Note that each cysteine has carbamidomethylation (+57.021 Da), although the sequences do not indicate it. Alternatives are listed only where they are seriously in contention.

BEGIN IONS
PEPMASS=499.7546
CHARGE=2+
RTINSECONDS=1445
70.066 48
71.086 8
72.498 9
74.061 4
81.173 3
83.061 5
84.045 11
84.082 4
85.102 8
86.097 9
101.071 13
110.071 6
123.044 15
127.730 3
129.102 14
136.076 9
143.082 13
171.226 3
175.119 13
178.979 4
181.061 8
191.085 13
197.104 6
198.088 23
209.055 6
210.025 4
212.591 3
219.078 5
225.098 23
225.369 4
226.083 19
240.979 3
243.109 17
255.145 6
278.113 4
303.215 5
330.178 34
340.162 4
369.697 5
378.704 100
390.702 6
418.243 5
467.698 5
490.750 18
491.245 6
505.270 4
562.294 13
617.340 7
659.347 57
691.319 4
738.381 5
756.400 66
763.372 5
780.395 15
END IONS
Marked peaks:
- y8^2+, 378.704
- y8, 756.400
- y7, 659.347
- imm. P, 70.066
- y7^2+, 330.178
- b2-H2O, 225.098
- b2-NH3, 226.083
- prec-H2O^2+, 490.750
- b2, 243.109
- y1, 175.119
- a1, 101.071
- y6, 562.294
- imm. Q-NH3, 84.045
- prec-NH3^2+, 491.245
- y4, 418.243
- y8-H2O^2+, 369.697
- y5, 505.270
- b3, 340.162
Proposed peptide: QNPPGSVSGR
Probability: 0.99
Other contenders: none in contention
Elemental formula: C40H67N15O15
Theoretical neutral mass: 997.4941 Da
Explained intensity: 64%
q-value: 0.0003
Order taken from the database: Q1-N2, V7-G9

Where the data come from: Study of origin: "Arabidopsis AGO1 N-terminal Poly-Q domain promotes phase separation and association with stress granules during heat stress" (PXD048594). Sampled organism(s): Arabidopsis thaliana. Conditions of this sample: material: seedlings, GFP immunoprecipitate. The proteins had been digested by trypsin. Instrument | Q Exactive Plus.